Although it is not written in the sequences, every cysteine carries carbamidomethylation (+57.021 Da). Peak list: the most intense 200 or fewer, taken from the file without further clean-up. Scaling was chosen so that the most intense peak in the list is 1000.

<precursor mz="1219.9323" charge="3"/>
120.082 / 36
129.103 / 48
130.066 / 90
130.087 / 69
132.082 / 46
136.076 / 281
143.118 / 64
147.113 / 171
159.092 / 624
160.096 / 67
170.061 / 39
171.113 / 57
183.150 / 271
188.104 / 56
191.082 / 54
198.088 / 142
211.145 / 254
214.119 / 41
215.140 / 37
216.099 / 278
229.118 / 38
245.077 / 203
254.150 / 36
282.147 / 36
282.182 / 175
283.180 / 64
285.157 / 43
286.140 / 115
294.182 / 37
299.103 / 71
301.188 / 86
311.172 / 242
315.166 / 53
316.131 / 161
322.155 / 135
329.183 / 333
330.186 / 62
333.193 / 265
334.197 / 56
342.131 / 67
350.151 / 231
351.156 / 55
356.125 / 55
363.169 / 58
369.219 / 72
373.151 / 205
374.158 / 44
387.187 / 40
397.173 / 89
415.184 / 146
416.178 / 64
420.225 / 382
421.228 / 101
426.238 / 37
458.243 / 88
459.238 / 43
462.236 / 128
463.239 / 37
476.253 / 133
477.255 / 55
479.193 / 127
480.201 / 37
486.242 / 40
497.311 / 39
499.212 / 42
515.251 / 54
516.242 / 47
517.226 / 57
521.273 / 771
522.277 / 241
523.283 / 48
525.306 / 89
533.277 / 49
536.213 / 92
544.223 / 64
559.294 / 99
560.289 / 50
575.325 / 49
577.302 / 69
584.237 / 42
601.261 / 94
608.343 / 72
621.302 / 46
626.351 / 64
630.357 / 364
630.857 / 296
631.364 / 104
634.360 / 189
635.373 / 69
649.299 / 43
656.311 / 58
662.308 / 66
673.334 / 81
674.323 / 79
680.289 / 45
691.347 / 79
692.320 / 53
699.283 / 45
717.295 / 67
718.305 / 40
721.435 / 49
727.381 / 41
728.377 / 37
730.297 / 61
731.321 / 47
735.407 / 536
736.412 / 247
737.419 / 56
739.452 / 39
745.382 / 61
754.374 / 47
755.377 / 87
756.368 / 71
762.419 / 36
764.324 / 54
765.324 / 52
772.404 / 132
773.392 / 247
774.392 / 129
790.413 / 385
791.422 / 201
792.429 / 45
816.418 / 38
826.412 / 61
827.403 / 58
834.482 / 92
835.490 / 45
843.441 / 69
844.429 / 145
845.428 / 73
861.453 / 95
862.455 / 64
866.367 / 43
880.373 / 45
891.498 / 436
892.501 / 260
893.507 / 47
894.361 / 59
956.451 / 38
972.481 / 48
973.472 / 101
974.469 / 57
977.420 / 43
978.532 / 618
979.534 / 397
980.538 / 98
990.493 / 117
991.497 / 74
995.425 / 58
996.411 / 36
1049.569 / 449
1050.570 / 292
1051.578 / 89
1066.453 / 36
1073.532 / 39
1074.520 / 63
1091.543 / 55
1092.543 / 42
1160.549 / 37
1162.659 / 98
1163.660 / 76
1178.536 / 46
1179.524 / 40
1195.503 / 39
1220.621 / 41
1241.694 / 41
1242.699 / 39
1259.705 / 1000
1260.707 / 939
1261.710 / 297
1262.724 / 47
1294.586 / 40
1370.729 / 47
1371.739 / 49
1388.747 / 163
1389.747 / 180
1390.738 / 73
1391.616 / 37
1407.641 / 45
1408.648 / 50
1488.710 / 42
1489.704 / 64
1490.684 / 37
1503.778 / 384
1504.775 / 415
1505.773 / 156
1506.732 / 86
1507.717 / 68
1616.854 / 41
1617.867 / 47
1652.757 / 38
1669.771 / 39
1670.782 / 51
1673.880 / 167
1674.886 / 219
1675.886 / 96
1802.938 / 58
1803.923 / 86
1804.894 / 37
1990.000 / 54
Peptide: NTIFTNVAETSDGGVYWEGIDEPLASGVTITSWK, high
Mods: none | Calculated monoisotopic mass: 3656.7522 Da | Mass error: +6.2 ppm | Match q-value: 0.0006 | Protein match: Phosphoenolpyruvate carboxykinase, cytosolic [GTP] (PCK1, P35558) | Position in protein: 354-387 | Neutral mass: 3656.775 Da
Peaks accounted for: y12 (1259.71); y12 iso1 (1260.71); y4 (521.27); imm W (159.09); y9 (978.53); y6 (735.41); y10 (1049.57); y8 (891.50); y14 iso1 (1504.78); y9 iso1 (979.53); b7 (790.41); y14 (1503.78); y3 (420.23); y12(2+) (630.36); b3 (329.18); y12 iso2 (1261.71); y12(2+) iso1 (630.86); y10 iso1 (1050.57); imm Y (136.08); b2 (216.10); internal-PL-CO (183.15); y2 (333.19); y8 iso1 (892.50); internal-PL (211.15); b7-NH3 (773.39); y6 iso1 (736.41); b3-H2O (311.17); y4 iso1 (522.28); internal-YW (350.15); y16 iso1 (1674.89); internal-WEG (373.15); internal-DE (245.08); b7 iso1 (791.42); y5 (634.36); y13 iso1 (1389.75); internal-PLA (282.18); y1 (147.11); y16 (1673.88); y13 (1388.75); internal-WE (316.13); y14 iso2 (1505.77); internal-EGID (415.18); b8-NH3 (844.43); b2-H2O (198.09); internal-YW-CO (322.16); b4 (476.25); b7-H2O (772.40); b7-NH3 iso1 (774.39); internal-FTNV (462.24); internal-YWE (479.19); b9 (990.49); internal-GID (286.14); y12(2+) iso2 (631.36); y3 iso1 (421.23); b9-NH3 (973.47); b5-H2O (559.29); y11 (1162.66); y9 iso2 (980.54); y16 iso2 (1675.89); b8 (861.45); y7 (834.48); internal-YWEG (536.21); y10 iso2 (1051.58); internal-PLASGV (525.31); b4-H2O (458.24); a3 (301.19); b6-H2O (673.33); b6-NH3 (674.32); b6 (691.35); y11 iso1 (1163.66); b9 iso1 (991.50); b8-NH3 iso1 (845.43); y13 iso2 (1390.74); b8-H2O (843.44); b5 (577.30); y1-NH3 (130.09); imm W iso1 (160.10); internal-DEP (342.13); internal-VA-CO (143.12); b8 iso1 (862.46); b15-NH3 (1489.70); b10-NH3 (1074.52); b3 iso1 (330.19); internal-FTN (363.17); y17 (1802.94); internal-VA (171.11); b9-NH3 iso1 (974.47); y6 iso2 (737.42); y2 iso1 (334.20); a2 (188.10); b4 iso1 (477.26); internal-YW iso1 (351.16); b10 (1091.54); internal-TNV (315.17); b16 iso1 (1670.78); b14 iso1 (1408.65); y13-H2O iso1 (1371.74); y4 iso2 (523.28); b9-H2O (972.48); y1-H2O (129.10); y15 iso1 (1617.87); y12 iso3 (1262.72); y8 iso2 (893.51); y13-H2O (1370.73); b7 iso2 (792.43); y7 iso1 (835.49); b14 (1407.64); internal-WEG iso1 (374.16); internal-NVA (285.16); b15-H2O (1488.71); b10 iso1 (1092.54); y15 (1616.85); y12-H2O (1241.69); internal-NV (214.12); y12-H2O iso1 (1242.70); b16 (1669.77); b10-H2O (1073.53); internal-ID (229.12); b16-NH3 (1652.76); internal-PLASG (426.24); internal-TI (215.14); internal-FTNV iso1 (463.24); internal-YWE iso1 (480.20); imm F (120.08); a7 (762.42)

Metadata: Taxon: Homo sapiens. Digestion: trypsin. The spectra come from Q Exactive, and fragmentation was by HCD.